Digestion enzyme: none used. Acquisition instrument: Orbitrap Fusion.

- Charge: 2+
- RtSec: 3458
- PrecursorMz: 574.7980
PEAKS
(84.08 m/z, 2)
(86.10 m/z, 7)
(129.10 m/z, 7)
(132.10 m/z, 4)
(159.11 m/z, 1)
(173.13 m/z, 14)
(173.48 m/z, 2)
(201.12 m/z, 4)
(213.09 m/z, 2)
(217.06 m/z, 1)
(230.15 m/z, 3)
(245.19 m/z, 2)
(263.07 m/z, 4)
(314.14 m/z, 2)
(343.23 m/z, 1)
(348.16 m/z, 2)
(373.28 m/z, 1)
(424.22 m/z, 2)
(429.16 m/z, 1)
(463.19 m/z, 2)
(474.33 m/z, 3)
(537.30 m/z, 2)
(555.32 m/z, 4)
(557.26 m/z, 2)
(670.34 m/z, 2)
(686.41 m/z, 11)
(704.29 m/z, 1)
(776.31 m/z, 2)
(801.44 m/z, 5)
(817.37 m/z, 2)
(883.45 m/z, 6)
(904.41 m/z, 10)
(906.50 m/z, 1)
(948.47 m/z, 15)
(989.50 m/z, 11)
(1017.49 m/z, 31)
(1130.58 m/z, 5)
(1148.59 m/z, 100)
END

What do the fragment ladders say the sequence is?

The precursor has m/z 574.7980 and charge 2+, which gives a neutral mass of 1147.581 Da.

y series | from C-terminus | start H2O + H+ (19.018):
y1 132.10: +113.08 = L/I
y2 245.19: +113.09 = L/I
y3 373.28: +128.09 = K
y4 474.33: +101.05 = T
y6 686.41: +212.08 = a gap that could be D + P
y7 801.44: +115.03 = D
y8 948.47: +147.03 = M(+15.99)
Gap between the last y ion and the whole peptide (MH+): 200.12 = a gap that could be L/I + S, or T + V

For the b series, read from the N-terminus and start from a proton (1.007):
b2 201.12: +200.11 = a gap that could be L/I + S, or T + V
b3 348.16: +147.04 = M(+15.99)
b4 463.19: +115.03 = D
b(n) 776.31: +313.12 = a gap, left open
b(n) 904.41: +128.10 = K
b(n) 1017.49: +113.08 = L/I
What is left from the last b ion to MH+ less water: 113.09 = L/I

From these steps alone: <200.11>M[+15.9949]D<212.08>TKLL. L is written for L/I.

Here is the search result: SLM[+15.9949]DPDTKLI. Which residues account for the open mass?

Gap 200.11 -> SL (200.116)
Gap 212.08 -> PD (212.080)
Peptide mass: 1147.579 Da (calculated).

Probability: 99%
What each peak is: y1 at 132.10 | y2 at 245.19 | y3 at 373.28 | y4 at 474.33 | y6 at 686.41 | y7 at 801.44 | y8 at 948.47 | b2 at 201.12 | b3 at 348.16 | b4 at 463.19 | b7 at 776.31 | b8 at 904.41 | b9 at 1017.49 | a2 at 173.13 | a9 at 989.50 | p at 1148.59 | int(DP) at 213.09 | int(TK) at 230.15 | int(M[+15.9949]D) at 263.07 | int(PDT) at 314.14 | int(TKL) at 343.23 | int(DPDT) at 429.16 | int(PDTKL) at 555.32 | imm. K-NH3 at 84.08 | imm. L/I at 86.10